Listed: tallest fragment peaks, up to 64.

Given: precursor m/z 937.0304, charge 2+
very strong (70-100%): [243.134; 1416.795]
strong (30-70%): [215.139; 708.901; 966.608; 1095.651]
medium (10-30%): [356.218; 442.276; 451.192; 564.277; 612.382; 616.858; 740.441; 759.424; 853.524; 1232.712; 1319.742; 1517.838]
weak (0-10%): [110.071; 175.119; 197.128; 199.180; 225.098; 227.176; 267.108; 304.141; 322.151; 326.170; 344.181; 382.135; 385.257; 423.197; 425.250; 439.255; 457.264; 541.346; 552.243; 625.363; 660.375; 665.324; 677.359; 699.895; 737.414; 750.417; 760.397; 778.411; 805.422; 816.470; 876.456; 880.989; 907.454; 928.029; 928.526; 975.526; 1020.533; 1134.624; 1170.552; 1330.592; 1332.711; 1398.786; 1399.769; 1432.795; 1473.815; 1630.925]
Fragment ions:
175.119,y1
385.257,y3
442.276,y4
541.346,y5
612.382,y6
740.441,y7
853.524,y8
966.608,y9
1095.651,y10
1232.712,y11
616.858,y11^2
1319.742,y12
660.375,y12^2
1416.795,y13
708.901,y13^2
1517.838,y14
759.424,y14^2
1630.925,y15
243.134,b2
356.218,b3
457.264,b4
778.411,b7
907.454,b8
1020.533,b9
1332.711,b12
425.250,y4-NH3
1398.786,y13-H2O
1399.769,y13-NH3
699.895,y13-H2O^2
750.417,y14-H2O^2
439.255,b4-H2O
760.397,b7-H2O
215.139,a2
928.029,prec-H2O^2
199.180,int. LI-CO
225.098,int. SH
227.176,int. LI
267.108,int. HE
304.141,int. PSH-H2O
322.151,int. PSH
326.170,int. EIT-H2O
344.181,int. EIT
423.197,int. TPSH
451.192,int. PSHE
564.277,int. PSHEL
677.359,int. PSHELI
110.071,immonium H
928.526,prec-H2O^2 isotope
Sequence: IEITPSHELIQAVGPLR
Probability: 0.99
Modified residues: none; Intensity explained: 92%; Cleavages seen: 14 of 16; Protein match: Nuclear factor of activated T-cells, cytoplasmic 2 (NFATC2, Q13469)

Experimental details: The sample was taken from Homo sapiens. Sample details: clinical group: histologically normal; time: adult; material: B cells; extract: basic reversed-phase peptide fractionation; method: basic reversed-phase fractionation, LTQ Orbitrap Elite; fraction: 20. For digestion, trypsin was used. The fragmentation method was HCD.